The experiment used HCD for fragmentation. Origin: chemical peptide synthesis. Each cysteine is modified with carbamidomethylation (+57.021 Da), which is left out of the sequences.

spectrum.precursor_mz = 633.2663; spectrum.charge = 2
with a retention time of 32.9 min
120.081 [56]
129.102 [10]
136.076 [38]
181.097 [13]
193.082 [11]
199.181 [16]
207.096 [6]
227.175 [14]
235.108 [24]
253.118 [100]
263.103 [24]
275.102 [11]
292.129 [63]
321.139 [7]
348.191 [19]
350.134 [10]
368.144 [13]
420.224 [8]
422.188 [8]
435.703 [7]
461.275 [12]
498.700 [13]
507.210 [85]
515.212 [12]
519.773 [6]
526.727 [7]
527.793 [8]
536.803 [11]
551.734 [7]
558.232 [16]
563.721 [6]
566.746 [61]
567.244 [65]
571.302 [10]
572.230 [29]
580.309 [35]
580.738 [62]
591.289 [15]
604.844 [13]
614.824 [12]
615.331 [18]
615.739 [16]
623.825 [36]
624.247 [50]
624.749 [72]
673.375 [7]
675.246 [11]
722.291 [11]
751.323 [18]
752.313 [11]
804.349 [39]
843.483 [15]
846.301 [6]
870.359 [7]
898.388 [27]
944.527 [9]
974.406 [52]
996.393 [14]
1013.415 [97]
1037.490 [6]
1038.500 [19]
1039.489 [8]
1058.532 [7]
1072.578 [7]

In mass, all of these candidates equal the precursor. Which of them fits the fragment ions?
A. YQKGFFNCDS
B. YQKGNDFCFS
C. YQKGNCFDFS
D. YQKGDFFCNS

Final answer: C, YQKGNCFDFS. Matched fragment ions of the b and y series: 6 for A, 11 for B, 14 for C and 6 for D.

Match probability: 0.99
Peaks accounted for: 253.118 y2 +FS, 368.144 y3 +D, 515.212 y4 +F, 675.246 y5 +C, 846.301 y7 +GN, 974.406 y8 +K, 551.734 y9^2+ +Q, 292.129 b2 +YQ, 420.224 b3 +K, 591.289 b5 +GN, 751.323 b6 +C, 898.388 b7 +F, 1013.415 b8 +D, 507.210 b8^2+, 235.108 y2-18, 350.134 y3-18, 275.102 b2-17, 996.393 b8-17, 498.700 b8-17^2+, 572.230 b9-17^2+, 624.749 prec-17^2+, 263.103 FD internal, 120.081 F immonium, 136.076 Y immonium